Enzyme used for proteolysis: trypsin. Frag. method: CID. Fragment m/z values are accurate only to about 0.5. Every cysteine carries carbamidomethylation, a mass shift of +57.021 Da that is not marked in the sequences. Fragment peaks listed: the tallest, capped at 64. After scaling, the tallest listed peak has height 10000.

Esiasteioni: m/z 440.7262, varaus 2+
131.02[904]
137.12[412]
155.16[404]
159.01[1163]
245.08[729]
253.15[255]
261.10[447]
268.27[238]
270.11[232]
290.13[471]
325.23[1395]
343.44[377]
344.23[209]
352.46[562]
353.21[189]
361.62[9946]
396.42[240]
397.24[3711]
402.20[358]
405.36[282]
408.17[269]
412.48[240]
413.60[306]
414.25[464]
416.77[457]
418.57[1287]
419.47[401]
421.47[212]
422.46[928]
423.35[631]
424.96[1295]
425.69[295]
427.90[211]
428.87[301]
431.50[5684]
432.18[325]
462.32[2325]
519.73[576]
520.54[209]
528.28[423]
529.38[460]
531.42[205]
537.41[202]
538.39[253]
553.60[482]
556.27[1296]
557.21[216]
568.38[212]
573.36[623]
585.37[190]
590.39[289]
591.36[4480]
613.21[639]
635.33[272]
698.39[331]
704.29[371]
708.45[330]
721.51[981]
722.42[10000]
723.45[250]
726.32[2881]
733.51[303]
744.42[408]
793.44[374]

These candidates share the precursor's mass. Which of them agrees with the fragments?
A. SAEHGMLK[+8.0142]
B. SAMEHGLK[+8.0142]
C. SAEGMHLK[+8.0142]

The answer is B. Tally of matched b and y ions: 10 for A, 15 for B and 10 for C.

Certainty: 0.99
Fragment assignments:
mz,ion
131.02,a2
137.12,y1-H2O
155.16,y1
159.01,b2
268.27,y2
290.13,b3
325.23,y3
361.62,y6²⁺
397.24,y7²⁺
431.50,precursor-H2O²⁺
462.32,y4
528.28,a5
556.27,b5
557.21,b5 M+1
573.36,y5-H2O
591.36,y5
613.21,b6
722.42,y6
723.45,y6 M+1
726.32,b7
793.44,y7